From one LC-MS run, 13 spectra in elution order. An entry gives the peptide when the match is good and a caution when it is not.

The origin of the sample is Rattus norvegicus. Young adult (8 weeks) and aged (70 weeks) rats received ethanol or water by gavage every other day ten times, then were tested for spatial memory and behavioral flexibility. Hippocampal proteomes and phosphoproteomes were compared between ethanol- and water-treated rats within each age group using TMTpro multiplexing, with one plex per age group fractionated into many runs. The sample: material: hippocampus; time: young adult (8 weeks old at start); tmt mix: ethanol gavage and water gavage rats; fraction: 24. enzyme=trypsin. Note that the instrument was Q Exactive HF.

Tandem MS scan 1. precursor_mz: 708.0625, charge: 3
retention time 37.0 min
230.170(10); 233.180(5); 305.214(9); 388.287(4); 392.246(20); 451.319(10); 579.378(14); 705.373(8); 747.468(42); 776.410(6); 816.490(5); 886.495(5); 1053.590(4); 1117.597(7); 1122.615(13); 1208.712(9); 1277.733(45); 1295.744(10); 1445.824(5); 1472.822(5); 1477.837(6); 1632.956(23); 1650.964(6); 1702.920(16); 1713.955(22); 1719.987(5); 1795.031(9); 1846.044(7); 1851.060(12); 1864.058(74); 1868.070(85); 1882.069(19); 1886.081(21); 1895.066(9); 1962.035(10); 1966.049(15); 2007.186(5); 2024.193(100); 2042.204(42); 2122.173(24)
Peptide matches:
  [TMTpro]-SPSEAK[TMTpro]S[Phospho]PAGAK[TMTpro] (0.99)
Molecular formula: C71[13C]21H156N17[15N]6O30P; Monoisotopic mass: 2121.1653 Da; Matched intensity: 30%; Protein match: Neurofilament heavy polypeptide (Nefh, P16884); Neutral mass: 2121.166 Da
Marked peaks:
230.170(10) (none); 233.180(5) (none); 305.214(9) (tag ion); 388.287(4) (none); 392.246(20) (b1); 451.319(10) (y1); 579.378(14) (y3); 705.373(8) (b4); 747.468(42) (y5); 776.410(6) (b5); 816.490(5) (y6-H3PO4); 886.495(5) (none); 1053.590(4) (none); 1117.597(7) (none); 1122.615(13) (none); 1208.712(9) (b6); 1277.733(45) (b7-H3PO4); 1295.744(10) (none); 1445.824(5) (b9-H3PO4); 1472.822(5) (none); 1477.837(6) (none); 1632.956(23) (y11-H3PO4); 1650.964(6) (none); 1702.920(16) (none); 1713.955(22) (none); 1719.987(5) (none); 1795.031(9) (none); 1846.044(7) (none); 1851.060(12) (none); 1864.058(74) (none); 1868.070(85) (none); 1882.069(19) (none); 1886.081(21) (none); 1895.066(9) (none); 1962.035(10) (none); 1966.049(15) (none); 2007.186(5) (none); 2024.193(100) (none); 2042.204(42) (none); 2122.173(24) (p)

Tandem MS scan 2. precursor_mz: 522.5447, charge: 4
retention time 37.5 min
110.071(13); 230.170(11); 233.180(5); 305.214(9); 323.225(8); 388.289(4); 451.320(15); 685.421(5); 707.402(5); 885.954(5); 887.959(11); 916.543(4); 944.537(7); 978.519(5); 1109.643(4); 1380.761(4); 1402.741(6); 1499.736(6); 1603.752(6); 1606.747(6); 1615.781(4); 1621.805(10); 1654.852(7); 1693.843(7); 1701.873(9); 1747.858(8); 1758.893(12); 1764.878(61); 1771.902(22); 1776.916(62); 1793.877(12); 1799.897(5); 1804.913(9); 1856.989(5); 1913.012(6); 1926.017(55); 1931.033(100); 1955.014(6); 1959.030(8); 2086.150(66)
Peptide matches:
  [TMTpro]-NK[TMTpro]EEAAEYAK[TMTpro] + a sodium ion in place of a proton (+21.982 Da) (site open) (0.40)
Neutral mass: 2086.150 Da
Marked peaks:
110.071(13) (none); 230.170(11) (none); 233.180(5) (none); 305.214(9) (tag ion); 323.225(8) (none); 388.289(4) (none); 451.320(15) (y1); 685.421(5) (y3); 707.402(5) (none); 885.954(5) (none); 887.959(11) (none); 916.543(4) (none); 944.537(7) (none); 978.519(5) (y6); 1109.643(4) (b4); 1380.761(4) (none); 1402.741(6) (b7); 1499.736(6) (none); 1603.752(6) (none); 1606.747(6) (none); 1615.781(4) (none); 1621.805(10) (none); 1654.852(7) (none); 1693.843(7) (none); 1701.873(9) (none); 1747.858(8) (none); 1758.893(12) (none); 1764.878(61) (none); 1771.902(22) (none); 1776.916(62) (none); 1793.877(12) (none); 1799.897(5) (none); 1804.913(9) (none); 1856.989(5) (none); 1913.012(6) (none); 1926.017(55) (none); 1931.033(100) (none); 1955.014(6) (none); 1959.030(8) (none); 2086.150(66) (none)

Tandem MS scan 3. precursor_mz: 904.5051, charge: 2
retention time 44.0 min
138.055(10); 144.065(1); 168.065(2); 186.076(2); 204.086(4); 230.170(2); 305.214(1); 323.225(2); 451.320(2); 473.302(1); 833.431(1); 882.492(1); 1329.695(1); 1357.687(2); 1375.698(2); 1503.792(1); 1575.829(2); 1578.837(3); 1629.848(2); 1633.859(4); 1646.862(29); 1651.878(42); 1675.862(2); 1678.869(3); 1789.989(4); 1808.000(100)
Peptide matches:
  [TMTpro]-SGETSQASAIVK[TMTpro] + a sodium ion in place of a proton (+21.982 Da) (site open) (0.30)
Neutral mass: 1806.996 Da
Marked peaks:
138.055(10) (none); 144.065(1) (none); 168.065(2) (none); 186.076(2) (none); 204.086(4) (none); 230.170(2) (none); 305.214(1) (tag ion); 323.225(2) (none); 451.320(2) (y1); 473.302(1) (none); 833.431(1) (none); 882.492(1) (none); 1329.695(1) (a11); 1357.687(2) (b11); 1375.698(2) (none); 1503.792(1) (none); 1575.829(2) (none); 1578.837(3) (none); 1629.848(2) (none); 1633.859(4) (none); 1646.862(29) (none); 1651.878(42) (none); 1675.862(2) (none); 1678.869(3) (none); 1789.989(4) (none); 1808.000(100) (p)

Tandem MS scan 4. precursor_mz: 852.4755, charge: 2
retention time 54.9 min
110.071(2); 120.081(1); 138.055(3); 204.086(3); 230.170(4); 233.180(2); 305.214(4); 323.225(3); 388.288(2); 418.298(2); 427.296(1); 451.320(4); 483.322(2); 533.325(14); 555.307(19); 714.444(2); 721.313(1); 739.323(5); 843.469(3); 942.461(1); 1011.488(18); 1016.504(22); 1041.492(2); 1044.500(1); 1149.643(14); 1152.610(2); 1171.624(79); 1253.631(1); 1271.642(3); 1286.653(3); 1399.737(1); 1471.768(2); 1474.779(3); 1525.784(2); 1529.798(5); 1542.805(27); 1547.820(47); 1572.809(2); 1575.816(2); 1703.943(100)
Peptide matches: unidentified
Neutral mass: 1702.936 Da

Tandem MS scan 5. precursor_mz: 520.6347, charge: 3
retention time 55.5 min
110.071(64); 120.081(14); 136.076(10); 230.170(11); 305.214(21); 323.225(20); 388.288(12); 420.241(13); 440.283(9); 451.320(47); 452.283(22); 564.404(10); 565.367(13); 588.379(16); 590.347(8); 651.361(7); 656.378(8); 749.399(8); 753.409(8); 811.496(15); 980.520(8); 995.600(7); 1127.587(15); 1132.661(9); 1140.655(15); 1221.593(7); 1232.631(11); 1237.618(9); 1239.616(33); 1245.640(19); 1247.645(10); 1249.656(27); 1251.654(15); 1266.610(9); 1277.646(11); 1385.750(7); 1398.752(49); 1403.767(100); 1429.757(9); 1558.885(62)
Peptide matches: no peptide assigned
Neutral mass: 1558.882 Da

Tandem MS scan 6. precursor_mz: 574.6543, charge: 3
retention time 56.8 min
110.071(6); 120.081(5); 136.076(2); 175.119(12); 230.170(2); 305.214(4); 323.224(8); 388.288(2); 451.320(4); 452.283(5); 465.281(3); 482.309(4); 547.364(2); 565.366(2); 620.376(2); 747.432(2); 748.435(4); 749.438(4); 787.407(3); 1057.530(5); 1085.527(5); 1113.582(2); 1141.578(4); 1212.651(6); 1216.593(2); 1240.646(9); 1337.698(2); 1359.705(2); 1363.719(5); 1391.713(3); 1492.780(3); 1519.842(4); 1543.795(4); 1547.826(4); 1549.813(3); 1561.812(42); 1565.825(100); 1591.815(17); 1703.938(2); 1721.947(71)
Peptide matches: unidentified
Neutral mass: 1720.941 Da

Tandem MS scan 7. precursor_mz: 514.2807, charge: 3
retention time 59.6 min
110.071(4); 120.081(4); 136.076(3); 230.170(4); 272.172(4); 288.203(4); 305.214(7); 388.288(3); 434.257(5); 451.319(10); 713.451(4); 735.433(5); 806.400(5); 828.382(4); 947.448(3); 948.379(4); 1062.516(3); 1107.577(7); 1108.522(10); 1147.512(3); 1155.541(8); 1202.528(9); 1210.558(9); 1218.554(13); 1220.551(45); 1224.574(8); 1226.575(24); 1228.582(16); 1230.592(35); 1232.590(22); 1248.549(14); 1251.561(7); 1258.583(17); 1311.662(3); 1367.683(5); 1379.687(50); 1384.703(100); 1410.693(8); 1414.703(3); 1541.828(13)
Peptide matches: unassigned
Neutral mass: 1539.820 Da

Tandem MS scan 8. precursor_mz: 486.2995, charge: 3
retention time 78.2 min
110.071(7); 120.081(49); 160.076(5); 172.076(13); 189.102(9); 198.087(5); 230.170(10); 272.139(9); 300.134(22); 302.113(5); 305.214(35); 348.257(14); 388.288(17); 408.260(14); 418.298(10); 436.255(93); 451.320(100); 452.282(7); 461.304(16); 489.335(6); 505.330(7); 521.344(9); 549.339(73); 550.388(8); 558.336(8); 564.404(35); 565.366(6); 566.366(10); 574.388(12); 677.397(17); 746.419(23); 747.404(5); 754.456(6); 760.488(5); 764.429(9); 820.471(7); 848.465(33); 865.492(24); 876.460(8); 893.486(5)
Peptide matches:
  [TMTpro]-MLQS[Dehydrated]FIK[TMTpro] (0.60)
Neutral mass: 1455.877 Da
Marked peaks:
110.071(7) (none); 120.081(49) (immonium F); 160.076(5) (none); 172.076(13) (none); 189.102(9) (none); 198.087(5) (int QS[Dehydrated]); 230.170(10) (none); 272.139(9) (none); 300.134(22) (none); 302.113(5) (none); 305.214(35) (tag ion); 348.257(14) (none); 388.288(17) (none); 408.260(14) (a1); 418.298(10) (none); 436.255(93) (b1); 451.320(100) (y1); 452.282(7) (none); 461.304(16) (none); 489.335(6) (none); 505.330(7) (none); 521.344(9) (a2); 549.339(73) (b2); 550.388(8) (none); 558.336(8) (none); 564.404(35) (y2); 565.366(6) (none); 566.366(10) (none); 574.388(12) (none); 677.397(17) (b3); 746.419(23) (b4); 747.404(5) (none); 754.456(6) (none); 760.488(5) (none); 764.429(9) (none); 820.471(7) (none); 848.465(33) (none); 865.492(24) (a5); 876.460(8) (b5-NH3); 893.486(5) (b5)

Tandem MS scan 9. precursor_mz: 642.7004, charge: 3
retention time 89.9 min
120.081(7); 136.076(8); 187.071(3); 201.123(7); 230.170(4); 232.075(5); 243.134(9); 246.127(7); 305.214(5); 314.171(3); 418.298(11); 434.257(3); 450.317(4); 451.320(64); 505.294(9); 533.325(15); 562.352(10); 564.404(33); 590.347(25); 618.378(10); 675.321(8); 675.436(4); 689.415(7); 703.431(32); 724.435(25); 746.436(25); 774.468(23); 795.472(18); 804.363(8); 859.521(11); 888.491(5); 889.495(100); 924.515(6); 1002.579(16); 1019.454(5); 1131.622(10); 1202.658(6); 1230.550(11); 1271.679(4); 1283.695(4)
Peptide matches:
  [TMTpro]-LN[Deamidated]GLADLEAC[Carbamidomethyl]IK[TMTpro] (0.99)
Molecular formula: C72[13C]14H146N16[15N]4O26S; Monoisotopic mass: 1925.0789 Da; Matched intensity: 74%; Protein match: Prolyl endopeptidase-like (Prepl, Q5HZA6); Neutral mass: 1925.079 Da
Marked peaks:
120.081(7) (none); 136.076(8) (none); 187.071(3) (int AD); 201.123(7) (none); 230.170(4) (none); 232.075(5) (int AC[Carbamidomethyl]); 243.134(9) (int LE); 246.127(7) (none); 305.214(5) (tag ion); 314.171(3) (int LEA); 418.298(11) (b1); 434.257(3) (none); 450.317(4) (none); 451.320(64) (y1); 505.294(9) (none); 533.325(15) (b2); 562.352(10) (a3); 564.404(33) (y2); 590.347(25) (b3); 618.378(10) (none); 675.321(8) (none); 675.436(4) (a4); 689.415(7) (none); 703.431(32) (b4); 724.435(25) (y3); 746.436(25) (none); 774.468(23) (b5); 795.472(18) (y4); 804.363(8) (none); 859.521(11) (none); 888.491(5) (none); 889.495(100) (b6); 924.515(6) (y5); 1002.579(16) (b7); 1019.454(5) (none); 1131.622(10) (b8); 1202.658(6) (b9); 1230.550(11) (none); 1271.679(4) (none); 1283.695(4) (none)

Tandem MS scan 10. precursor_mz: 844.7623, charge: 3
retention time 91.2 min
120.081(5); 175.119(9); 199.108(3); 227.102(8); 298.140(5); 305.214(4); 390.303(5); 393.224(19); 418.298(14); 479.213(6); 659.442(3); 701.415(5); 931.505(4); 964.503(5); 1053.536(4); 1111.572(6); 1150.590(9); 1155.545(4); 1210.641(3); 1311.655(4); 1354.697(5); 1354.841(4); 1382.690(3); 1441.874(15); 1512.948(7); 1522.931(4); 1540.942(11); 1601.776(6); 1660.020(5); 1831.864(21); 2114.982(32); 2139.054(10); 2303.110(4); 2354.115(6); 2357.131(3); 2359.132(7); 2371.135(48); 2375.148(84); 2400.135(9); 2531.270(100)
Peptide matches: unidentified
Neutral mass: 2531.265 Da

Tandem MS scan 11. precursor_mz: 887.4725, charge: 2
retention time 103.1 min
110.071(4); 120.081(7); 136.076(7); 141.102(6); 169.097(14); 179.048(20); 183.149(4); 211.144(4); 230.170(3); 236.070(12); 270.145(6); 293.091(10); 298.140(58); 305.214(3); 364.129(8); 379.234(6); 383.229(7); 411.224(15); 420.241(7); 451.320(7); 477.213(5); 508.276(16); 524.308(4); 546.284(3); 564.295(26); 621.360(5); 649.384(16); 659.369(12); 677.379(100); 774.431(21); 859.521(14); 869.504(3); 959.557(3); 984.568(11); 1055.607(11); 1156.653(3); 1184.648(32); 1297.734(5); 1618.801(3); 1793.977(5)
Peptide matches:
  [TMTpro]-DGSIPLPAEILAGGC[Carbamidomethyl] (0.99)
Molecular formula: C71[13C]7H129N17[15N]2O25S; Monoisotopic mass: 1772.9303 Da; Matched intensity: 87%; Protein match: Electrogenic aspartate/glutamate antiporter SLC25A12, mitochondrial (Slc25a12, F1LX07); Neutral mass: 1772.930 Da
Marked peaks:
110.071(4) (none); 120.081(7) (none); 136.076(7) (none); 141.102(6) (int PA-CO); 169.097(14) (int PA); 179.048(20) (y1); 183.149(4) (int IP-CO); 211.144(4) (int IP); 230.170(3) (none); 236.070(12) (y2); 270.145(6) (none); 293.091(10) (y3); 298.140(58) (int PAE); 305.214(3) (tag ion); 364.129(8) (y4); 379.234(6) (int PLPA); 383.229(7) (none); 411.224(15) (int LPAE); 420.241(7) (b1); 451.320(7) (none); 477.213(5) (y5); 508.276(16) (int PLPAE); 524.308(4) (int PAEIL); 546.284(3) (b3-H2O); 564.295(26) (b3); 621.360(5) (int PLPAEI); 649.384(16) (a4); 659.369(12) (b4-H2O); 677.379(100) (b4); 774.431(21) (b5); 859.521(14) (none); 869.504(3) (b6-H2O); 959.557(3) (none); 984.568(11) (b7); 1055.607(11) (b8); 1156.653(3) (a9); 1184.648(32) (b9); 1297.734(5) (b10); 1618.801(3) (none); 1793.977(5) (none)

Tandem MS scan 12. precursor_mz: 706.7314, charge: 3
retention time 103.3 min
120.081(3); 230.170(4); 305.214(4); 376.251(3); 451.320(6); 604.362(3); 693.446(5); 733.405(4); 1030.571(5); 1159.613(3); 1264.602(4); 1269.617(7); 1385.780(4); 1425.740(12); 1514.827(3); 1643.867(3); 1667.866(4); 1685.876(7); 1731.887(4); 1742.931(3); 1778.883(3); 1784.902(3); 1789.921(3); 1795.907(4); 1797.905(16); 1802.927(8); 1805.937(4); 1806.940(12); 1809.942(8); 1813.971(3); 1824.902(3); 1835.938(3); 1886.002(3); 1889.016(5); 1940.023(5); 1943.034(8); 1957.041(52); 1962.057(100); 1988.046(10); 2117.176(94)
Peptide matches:
  [TMTpro]-AVEELLESLDLEK[TMTpro] with a sodium ion in place of a proton (+21.982 Da); the site is not settled (0.40)
Neutral mass: 2117.172 Da
Marked peaks:
120.081(3) (none); 230.170(4) (none); 305.214(4) (tag ion); 376.251(3) (b1); 451.320(6) (y1); 604.362(3) (b3); 693.446(5) (y3); 733.405(4) (b4); 1030.571(5) (none); 1159.613(3) (y7); 1264.602(4) (none); 1269.617(7) (none); 1385.780(4) (y9); 1425.740(12) (b10); 1514.827(3) (y10); 1643.867(3) (y11); 1667.866(4) (b12); 1685.876(7) (none); 1731.887(4) (none); 1742.931(3) (y12); 1778.883(3) (none); 1784.902(3) (none); 1789.921(3) (none); 1795.907(4) (none); 1797.905(16) (none); 1802.927(8) (none); 1805.937(4) (none); 1806.940(12) (none); 1809.942(8) (none); 1813.971(3) (none); 1824.902(3) (none); 1835.938(3) (none); 1886.002(3) (none); 1889.016(5) (none); 1940.023(5) (none); 1943.034(8) (none); 1957.041(52) (none); 1962.057(100) (none); 1988.046(10) (none); 2117.176(94) (none)

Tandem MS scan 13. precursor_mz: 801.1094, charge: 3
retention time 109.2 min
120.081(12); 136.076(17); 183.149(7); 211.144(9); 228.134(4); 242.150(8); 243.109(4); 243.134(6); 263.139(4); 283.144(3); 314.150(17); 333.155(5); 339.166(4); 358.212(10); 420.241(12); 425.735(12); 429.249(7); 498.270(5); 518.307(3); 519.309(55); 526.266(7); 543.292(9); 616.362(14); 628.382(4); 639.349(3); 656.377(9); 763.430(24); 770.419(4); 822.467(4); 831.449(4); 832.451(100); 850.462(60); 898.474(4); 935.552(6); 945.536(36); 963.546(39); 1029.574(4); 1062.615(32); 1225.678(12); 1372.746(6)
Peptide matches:
  [TMTpro]-DVPFSIVYFPLFANLNQL (0.99)
Molecular formula: C111[13C]7H174N22[15N]2O29; Monoisotopic mass: 2400.3054 Da; Matched intensity: 88%; Protein match: Mitochondrial glutamate carrier 1 (Slc25a22, A0A0G2K5L2); Neutral mass: 2400.306 Da
Marked peaks:
120.081(12) (immonium F); 136.076(17) (immonium Y); 183.149(7) (int PL-CO); 211.144(9) (int PL); 228.134(4) (int NL); 242.150(8) (y2-H2O); 243.109(4) (int NQ); 243.134(6) (y2-NH3); 263.139(4) (int VY); 283.144(3) (none); 314.150(17) (none); 333.155(5) (int FAN); 339.166(4) (none); 358.212(10) (int FPL); 420.241(12) (b1); 425.735(12) (none); 429.249(7) (int PLFA); 498.270(5) (none); 518.307(3) (none); 519.309(55) (b2); 526.266(7) (none); 543.292(9) (int PLFAN); 616.362(14) (b3); 628.382(4) (none); 639.349(3) (none); 656.377(9) (int PLFANL); 763.430(24) (b4); 770.419(4) (none); 822.467(4) (a5); 831.449(4) (none); 832.451(100) (b5-H2O); 850.462(60) (b5); 898.474(4) (none); 935.552(6) (a6); 945.536(36) (b6-H2O); 963.546(39) (b6); 1029.574(4) (y9); 1062.615(32) (b7); 1225.678(12) (b8); 1372.746(6) (b9)